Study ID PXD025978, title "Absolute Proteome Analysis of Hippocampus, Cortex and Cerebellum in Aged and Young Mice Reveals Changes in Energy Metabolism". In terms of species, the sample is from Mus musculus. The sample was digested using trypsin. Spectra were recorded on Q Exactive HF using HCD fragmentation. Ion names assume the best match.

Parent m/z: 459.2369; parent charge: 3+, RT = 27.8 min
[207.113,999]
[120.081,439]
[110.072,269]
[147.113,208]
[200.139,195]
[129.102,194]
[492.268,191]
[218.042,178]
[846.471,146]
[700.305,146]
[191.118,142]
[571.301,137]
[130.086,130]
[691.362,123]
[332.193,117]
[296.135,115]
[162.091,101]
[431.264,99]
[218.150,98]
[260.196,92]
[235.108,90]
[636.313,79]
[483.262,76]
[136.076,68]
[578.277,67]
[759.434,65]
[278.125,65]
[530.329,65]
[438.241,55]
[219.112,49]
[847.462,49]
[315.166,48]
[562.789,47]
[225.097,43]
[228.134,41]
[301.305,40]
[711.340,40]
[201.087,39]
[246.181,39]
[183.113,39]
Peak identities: y1 +K = 147.113, y2 +A = 218.150, y3 +N = 332.193, y4 +V = 431.264, y5 +V = 530.329, y7 +TQ = 759.434, y8 +S = 846.471, y9++ +H = 492.268, y11++ +SA = 571.301, b2 +SF = 235.108, y1-H2O = 129.102, y1-NH3 = 130.086, y2-H2O = 200.139, y3-NH3 = 315.166, y9-H2O++ = 483.262, y11-NH3++ = 562.789, b7-H2O = 700.305, a2 = 207.113, HS internal = 225.097, QV internal = 228.134, SAH-H2O internal = 278.125, SAH internal = 296.135, Imm-H = 110.072, Imm-F = 120.081
Match: SFSAHSTQVVNAK
Probability correct: 0.99
Mods: none | Precursor error: -0.2 ppm | Share of listed intensity explained: 77% | Backbone bonds with an ion: 9 of 12 | Measured neutral mass: 1374.689 Da | Residues whose order the peaks leave open: S1-F2, S3-A4, T7-Q8